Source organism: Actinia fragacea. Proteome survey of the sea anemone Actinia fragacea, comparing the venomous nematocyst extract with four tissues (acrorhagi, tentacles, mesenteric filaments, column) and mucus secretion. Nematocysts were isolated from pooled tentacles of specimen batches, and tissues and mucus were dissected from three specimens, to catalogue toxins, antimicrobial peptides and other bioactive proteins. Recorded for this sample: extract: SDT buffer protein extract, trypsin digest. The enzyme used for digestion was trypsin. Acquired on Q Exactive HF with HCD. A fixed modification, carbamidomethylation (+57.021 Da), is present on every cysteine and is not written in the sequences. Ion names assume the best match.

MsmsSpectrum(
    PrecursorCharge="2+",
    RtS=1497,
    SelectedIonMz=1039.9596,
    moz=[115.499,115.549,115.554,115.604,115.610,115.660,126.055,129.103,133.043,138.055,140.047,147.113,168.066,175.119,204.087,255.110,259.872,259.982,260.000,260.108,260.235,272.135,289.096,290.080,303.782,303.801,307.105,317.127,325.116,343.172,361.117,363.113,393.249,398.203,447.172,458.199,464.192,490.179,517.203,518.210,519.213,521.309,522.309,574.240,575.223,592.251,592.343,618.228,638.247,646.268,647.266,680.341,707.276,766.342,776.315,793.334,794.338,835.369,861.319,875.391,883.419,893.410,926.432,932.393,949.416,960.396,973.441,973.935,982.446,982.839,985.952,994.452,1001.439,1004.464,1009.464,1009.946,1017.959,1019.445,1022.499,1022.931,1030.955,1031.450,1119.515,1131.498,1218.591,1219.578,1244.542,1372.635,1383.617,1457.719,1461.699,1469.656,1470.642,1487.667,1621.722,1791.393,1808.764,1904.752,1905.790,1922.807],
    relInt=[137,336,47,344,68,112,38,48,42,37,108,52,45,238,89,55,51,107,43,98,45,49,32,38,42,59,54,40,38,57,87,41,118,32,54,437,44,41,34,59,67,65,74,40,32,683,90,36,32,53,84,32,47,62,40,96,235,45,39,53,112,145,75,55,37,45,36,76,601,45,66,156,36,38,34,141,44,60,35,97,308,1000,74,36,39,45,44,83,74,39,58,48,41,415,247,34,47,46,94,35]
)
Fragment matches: {"imm(C(cam))": 133.043, "y1": 175.119, "b2-NH3": 255.110, "b2": 272.135, "internal QC": 289.096, "internal CE": 290.080, "b3": 343.172, "b4": 458.199, "y3": 464.192, "y4-H2O": 574.240, "y4-NH3": 575.223, "y4": 592.251, "b5": 618.228, "y5": 707.276, "y6": 835.369, "b7": 861.319, "y7-NH3": 932.393, "y7": 949.416, "b8": 960.396, "y16-H2O++": 973.441, "y16-NH3++": 973.935, "y16++": 982.446, "prec-H2O++": 1030.955, "prec-NH3++": 1031.450, "y9": 1119.515, "y10": 1218.591, "b11": 1244.542, "b12": 1372.635, "y12": 1461.699, "b13-H2O": 1469.656, "b13-NH3": 1470.642, "b13": 1487.667, "y13": 1621.722}
Candidates:
  DRADCGWVGINKDQCER (prob. 99%)
PTMs: only the fixed ones; Formula: C83H131N29O30S2; Mass error: -0.6 ppm; Intensity explained: 50%; Bonds covered: 13 of 16; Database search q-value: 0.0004; Measured neutral mass: 2077.905 Da; Order taken from the database: G6-W7, G9-I10, C15-E16